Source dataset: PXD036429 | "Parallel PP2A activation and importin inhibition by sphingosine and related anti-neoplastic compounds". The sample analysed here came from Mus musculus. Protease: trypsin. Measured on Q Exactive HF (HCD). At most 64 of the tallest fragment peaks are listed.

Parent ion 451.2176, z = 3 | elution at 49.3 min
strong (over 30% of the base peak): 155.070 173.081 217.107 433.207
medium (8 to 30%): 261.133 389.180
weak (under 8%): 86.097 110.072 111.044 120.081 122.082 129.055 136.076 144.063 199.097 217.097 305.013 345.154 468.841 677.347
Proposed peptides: {"FGVESGDARGSGGR": "45%", "something unlisted": "55%"}
Precursor neutral mass: 1350.631 Da
Ion assignments:
ion	m/z
immonium F	120.081
y5++	217.107
b4	433.207